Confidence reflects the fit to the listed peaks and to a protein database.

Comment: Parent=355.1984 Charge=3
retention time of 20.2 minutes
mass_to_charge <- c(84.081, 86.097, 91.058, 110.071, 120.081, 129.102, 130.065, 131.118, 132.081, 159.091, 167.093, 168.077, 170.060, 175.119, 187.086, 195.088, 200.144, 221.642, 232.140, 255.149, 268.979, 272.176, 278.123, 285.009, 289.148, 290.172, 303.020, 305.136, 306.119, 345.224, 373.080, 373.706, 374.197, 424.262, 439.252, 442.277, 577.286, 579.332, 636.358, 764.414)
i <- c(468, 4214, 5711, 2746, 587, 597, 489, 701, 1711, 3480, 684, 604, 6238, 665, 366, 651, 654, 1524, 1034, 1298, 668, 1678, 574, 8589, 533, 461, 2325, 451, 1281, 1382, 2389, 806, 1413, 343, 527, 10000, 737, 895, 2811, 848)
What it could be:
- WLGRFTQR, high
Modifications: none | Chemical formula: C49H74N16O11 | Calculated monoisotopic mass: 1062.5723 Da | Precursor error: +1.0 ppm | Cleavages seen: 3 of 7 | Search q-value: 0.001 | Source protein: Uncharacterized protein (SMACR_04936, A0A8S8ZE87) | Location: 246-253 | Taxon: Sordaria macrospora | Stretches of unproven order: G3-Q7
Fragment ions:
y1: 175.12
y6: 764.41
y7^2: 439.25
y6-H2O^2: 373.71
y6-NH3^2: 374.20
a2: 272.18
imm. L/I: 86.10
imm. F: 120.08
imm. W: 159.09

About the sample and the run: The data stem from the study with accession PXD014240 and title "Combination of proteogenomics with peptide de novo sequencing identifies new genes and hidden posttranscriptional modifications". Organism(s): Sordaria macrospora. Sample conditions: strain: R19027 (wild type); genotype: wild type; genome: PRJNA391581; material: mycelium; time: 7 days; medium: BMM liquid medium; method: trypsin digestion, pH 8. Protease used: trypsin.